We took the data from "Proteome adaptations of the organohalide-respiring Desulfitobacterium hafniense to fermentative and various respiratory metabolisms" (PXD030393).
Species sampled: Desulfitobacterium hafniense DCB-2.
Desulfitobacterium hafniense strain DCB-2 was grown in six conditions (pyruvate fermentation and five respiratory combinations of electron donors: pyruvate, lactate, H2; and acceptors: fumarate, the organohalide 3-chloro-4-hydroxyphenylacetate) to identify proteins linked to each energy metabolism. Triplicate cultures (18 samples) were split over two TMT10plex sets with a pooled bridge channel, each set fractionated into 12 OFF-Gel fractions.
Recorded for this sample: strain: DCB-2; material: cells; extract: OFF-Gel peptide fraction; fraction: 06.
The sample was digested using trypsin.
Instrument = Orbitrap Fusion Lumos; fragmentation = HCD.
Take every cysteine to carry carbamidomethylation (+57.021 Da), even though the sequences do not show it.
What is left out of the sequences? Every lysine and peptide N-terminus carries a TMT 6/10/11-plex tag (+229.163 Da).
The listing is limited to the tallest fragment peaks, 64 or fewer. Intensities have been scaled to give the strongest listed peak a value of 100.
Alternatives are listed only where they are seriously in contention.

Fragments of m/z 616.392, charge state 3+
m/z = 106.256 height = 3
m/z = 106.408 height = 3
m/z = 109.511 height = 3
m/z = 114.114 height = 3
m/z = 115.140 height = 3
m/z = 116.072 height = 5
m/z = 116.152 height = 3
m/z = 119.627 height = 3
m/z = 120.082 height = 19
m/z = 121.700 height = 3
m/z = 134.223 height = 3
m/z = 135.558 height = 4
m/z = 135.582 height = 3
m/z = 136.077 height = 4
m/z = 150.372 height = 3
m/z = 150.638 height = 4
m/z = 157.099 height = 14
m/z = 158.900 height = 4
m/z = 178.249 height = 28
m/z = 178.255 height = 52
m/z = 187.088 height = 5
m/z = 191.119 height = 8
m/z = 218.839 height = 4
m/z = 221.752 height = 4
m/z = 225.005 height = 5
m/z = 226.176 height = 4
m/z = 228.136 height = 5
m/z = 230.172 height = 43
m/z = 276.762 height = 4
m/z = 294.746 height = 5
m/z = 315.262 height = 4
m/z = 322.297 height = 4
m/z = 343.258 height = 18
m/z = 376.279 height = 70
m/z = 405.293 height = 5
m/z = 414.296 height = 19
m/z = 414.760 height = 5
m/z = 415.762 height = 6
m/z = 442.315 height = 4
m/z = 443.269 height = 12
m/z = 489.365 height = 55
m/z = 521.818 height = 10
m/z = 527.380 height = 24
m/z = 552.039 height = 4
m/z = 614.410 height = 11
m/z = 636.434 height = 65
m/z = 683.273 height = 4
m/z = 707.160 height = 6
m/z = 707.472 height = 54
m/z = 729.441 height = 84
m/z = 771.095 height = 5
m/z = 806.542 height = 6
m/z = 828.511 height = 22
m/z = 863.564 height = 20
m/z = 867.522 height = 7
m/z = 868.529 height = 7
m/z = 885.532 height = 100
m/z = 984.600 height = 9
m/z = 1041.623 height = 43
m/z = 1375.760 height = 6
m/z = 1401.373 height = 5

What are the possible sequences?
- IAISDVGVGVAFLK, probability 0.99

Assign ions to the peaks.
imm(F) (120.082); int. VG (157.099); int. GVA (228.136); tag ion (230.172); a1 (315.262); b1 (343.258); y1 (376.279); b2 (414.296); y2 (489.365); b3 (527.380); b4 (614.410); y3 (636.434); y4 (707.472); b5 (729.441); y5 (806.542); b6 (828.511); y6 (863.564); b7-H2O (867.522); b7-H2O+i (868.529); b7 (885.532); b8 (984.600); b9 (1041.623)

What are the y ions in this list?
y1, y2, y3, y4, y5 and y6.

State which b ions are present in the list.
b1, b2, b3, b4, b5, b6, b7, b8 and b9.

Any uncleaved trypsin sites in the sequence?
Count: 0.